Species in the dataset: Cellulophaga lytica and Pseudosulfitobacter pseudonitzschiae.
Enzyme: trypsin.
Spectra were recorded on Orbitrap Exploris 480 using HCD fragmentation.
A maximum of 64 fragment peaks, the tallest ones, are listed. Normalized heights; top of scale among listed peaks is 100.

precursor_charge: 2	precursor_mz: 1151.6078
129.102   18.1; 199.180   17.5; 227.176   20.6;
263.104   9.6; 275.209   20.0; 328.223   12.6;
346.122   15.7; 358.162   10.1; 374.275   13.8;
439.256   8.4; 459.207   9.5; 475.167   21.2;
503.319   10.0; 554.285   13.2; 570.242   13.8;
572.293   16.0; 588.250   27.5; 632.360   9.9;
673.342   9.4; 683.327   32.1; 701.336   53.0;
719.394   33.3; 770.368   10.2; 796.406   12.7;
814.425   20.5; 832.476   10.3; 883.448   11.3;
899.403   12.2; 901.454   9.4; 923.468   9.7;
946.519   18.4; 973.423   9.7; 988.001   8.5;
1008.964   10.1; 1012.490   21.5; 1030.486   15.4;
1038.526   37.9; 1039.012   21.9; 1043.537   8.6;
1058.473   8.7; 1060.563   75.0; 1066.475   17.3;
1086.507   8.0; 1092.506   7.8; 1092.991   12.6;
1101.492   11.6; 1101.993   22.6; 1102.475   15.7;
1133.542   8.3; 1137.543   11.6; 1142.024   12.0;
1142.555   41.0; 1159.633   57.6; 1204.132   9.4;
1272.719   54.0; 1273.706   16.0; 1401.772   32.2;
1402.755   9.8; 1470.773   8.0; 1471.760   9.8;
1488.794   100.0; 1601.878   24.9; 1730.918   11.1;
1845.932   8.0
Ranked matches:
  ILTEDEISELVNNLSEEVKK (almost certain, 99%)
Modifications: none
Elemental formula: C99H168N24O38
Theoretical neutral mass: 2301.1951 Da
Precursor mass error: +2.6 ppm
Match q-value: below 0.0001
From protein: Alkyl hydroperoxide reductase/ Thiol specific antioxidant/ Mal allergen (Celly_2819, F0RBI6)
Protein positions: 196-215
Measured neutral mass: 2301.201 Da
Fragment assignments: 129.102 y1-18, 199.180 a2, 227.176 b2, 275.209 y2, 328.223 b3, 346.122 internal-TED, 358.162 internal-DEI, 374.275 y3, 439.256 b4-18, 459.207 internal-LTED, 475.167 internal-TEDE, 503.319 y4, 554.285 b5-18, 572.293 b5, 632.360 y5, 673.342 a6, 683.327 b6-18, 701.336 b6, 719.394 y6, 796.406 b7-18, 814.425 b7, 832.476 y7, 883.448 b8-18, 901.454 b8, 923.468 y16(2+), 946.519 y8, 988.001 y17(2+), 1012.490 b9-18, 1030.486 b9, 1038.526 y18(2+), 1043.537 y9-17, 1060.563 y9, 1159.633 y10, 1272.719 y11, 1401.772 y12, 1470.773 y13-18, 1471.760 y13-17, 1488.794 y13, 1601.878 y14, 1730.918 y15, 1845.932 y16